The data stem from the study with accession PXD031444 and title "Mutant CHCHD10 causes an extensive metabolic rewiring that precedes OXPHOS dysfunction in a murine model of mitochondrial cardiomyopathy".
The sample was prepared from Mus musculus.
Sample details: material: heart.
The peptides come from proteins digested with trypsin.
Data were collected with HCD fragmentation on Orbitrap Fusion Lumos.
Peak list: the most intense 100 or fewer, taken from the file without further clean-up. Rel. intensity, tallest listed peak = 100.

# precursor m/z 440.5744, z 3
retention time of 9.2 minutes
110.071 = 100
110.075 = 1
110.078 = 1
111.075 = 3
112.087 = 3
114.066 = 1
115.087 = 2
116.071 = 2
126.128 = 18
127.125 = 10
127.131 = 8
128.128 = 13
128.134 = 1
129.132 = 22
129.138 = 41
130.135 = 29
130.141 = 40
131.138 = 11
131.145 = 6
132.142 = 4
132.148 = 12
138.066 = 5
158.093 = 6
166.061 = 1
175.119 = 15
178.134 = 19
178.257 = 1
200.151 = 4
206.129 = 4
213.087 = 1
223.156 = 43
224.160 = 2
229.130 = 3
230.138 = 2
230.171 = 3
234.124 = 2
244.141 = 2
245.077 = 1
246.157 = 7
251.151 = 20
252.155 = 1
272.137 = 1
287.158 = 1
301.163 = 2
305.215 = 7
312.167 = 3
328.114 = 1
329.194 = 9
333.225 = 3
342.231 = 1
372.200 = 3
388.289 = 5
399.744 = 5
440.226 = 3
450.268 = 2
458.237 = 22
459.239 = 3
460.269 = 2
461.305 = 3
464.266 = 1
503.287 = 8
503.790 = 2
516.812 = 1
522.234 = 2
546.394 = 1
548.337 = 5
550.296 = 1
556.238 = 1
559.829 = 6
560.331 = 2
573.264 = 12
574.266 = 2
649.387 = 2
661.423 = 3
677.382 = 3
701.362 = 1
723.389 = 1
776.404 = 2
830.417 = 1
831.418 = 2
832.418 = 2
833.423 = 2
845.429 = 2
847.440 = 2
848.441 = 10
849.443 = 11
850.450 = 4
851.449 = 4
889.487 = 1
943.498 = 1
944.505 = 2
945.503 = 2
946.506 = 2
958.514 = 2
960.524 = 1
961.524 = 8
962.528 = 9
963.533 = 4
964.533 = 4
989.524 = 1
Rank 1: HLK[TMTpro]DEM[Oxidation]AR (firm, 99%)
Chemical formula: C49[13C]7H95N15[15N]2O17S; Precursor mass error: +1.9 ppm; Bonds covered: 6 of 7; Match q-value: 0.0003; From protein: Desmin (Des, P31001); Organism: Mus musculus; Order not shown by the fragments: H1-L2
Ion assignments:
110.071 H immonium
111.075 H immonium 13C
112.087 R-NH3 immonium
126.128 reporter
127.125 reporter
127.131 reporter
128.128 reporter
128.134 reporter
129.132 reporter
129.138 reporter
130.135 reporter
130.141 reporter
131.138 reporter
131.145 reporter
132.142 reporter
132.148 reporter
158.093 y1-NH3
175.119 y1
223.156 a2
224.160 a2 13C
229.130 y2-NH3
245.077 int. DE
246.157 y2
251.151 b2
252.155 b2 13C
305.215 tag ion
329.194 y3-CH4SO
333.225 b3-H2O²⁺
342.231 b3²⁺
399.744 b4²⁺
458.237 y4-CH4SO
459.239 y4-CH4SO 13C
464.266 b5²⁺
522.234 y4
546.394 int. LK[TMTpro]
548.337 int. K[TMTpro]D
573.264 y5-CH4SO
574.266 y5-CH4SO 13C
661.423 int. LK[TMTpro]D
677.382 int. K[TMTpro]DE